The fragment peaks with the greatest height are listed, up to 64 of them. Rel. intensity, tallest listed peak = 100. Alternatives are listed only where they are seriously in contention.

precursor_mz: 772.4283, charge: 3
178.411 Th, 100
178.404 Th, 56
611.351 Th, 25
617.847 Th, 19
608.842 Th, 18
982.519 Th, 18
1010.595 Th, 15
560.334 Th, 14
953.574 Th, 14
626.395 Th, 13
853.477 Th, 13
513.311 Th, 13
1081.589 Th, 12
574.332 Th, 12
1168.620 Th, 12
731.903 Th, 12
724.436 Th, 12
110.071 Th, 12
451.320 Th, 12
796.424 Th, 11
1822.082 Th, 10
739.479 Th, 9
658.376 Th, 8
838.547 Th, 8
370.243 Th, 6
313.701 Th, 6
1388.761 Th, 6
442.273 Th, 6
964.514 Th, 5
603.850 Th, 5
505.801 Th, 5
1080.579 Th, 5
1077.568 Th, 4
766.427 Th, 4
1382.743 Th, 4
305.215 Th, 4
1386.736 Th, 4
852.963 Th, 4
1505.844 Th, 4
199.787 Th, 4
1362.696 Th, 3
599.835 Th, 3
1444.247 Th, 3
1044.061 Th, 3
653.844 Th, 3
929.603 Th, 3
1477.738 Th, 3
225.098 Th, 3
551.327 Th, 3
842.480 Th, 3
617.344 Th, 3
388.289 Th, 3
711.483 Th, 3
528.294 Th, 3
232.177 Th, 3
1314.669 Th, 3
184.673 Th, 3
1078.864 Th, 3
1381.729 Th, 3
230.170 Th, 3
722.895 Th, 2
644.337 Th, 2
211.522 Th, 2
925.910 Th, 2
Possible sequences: {"(tmtpro)-HAIIVDGHSVEELC(cam)K(tmtpro)": "near certain, 99%"}
Mods: a TMTpro tag on the N-terminus, carbamidomethylation on C14 and a TMTpro tag on K15; Chemical formula: C89[13C]14H169N23[15N]4O30S; Monoisotopic mass: 2314.2600 Da; Precursor error: +1.3 ppm; Explained intensity: 55%; Cleavages seen: 14 of 14; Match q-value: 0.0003; Specificity: one end was not made by the enzyme; Order taken from the database: none
Assigned peaks: {"451.32": "y1", "611.35": "y2", "724.44": "y3", "853.48": "y4", "982.52": "y5", "1081.59": "y6", "1168.62": "y7", "1362.70": "y9", "1477.74": "y10", "442.27": "b1", "513.31": "b2", "626.40": "b3", "313.70": "b3(2+)", "739.48": "b4", "370.24": "b4(2+)", "838.55": "b5", "953.57": "b6", "1010.60": "b7", "505.80": "b7(2+)", "574.33": "b8(2+)", "617.85": "b9(2+)", "731.90": "b11(2+)", "796.42": "b12(2+)", "852.96": "b13(2+)", "964.51": "y5-H2O", "644.34": "y8-H2O(2+)", "608.84": "b9-H2O(2+)", "658.38": "b10-H2O(2+)", "722.90": "b11-H2O(2+)", "711.48": "a4", "766.43": "precursor-H2O(3+)", "225.10": "HS internal", "110.07": "imm. H", "305.22": "whole tag"}

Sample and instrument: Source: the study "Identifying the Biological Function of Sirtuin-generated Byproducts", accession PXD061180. Origin (species): Homo sapiens. Sample conditions: strain: HCT116; material: cell lysate; extract: soluble fraction after 48-58 °C heat gradient; multiplexed treatments: water control, O-acetyl-ADP-ribose, ADP-ribose, nicotinamide, NAD, AMP (1 mM each). Proteins were digested with trypsin. Which instrument and fragmentation? Orbitrap Fusion Lumos and HCD.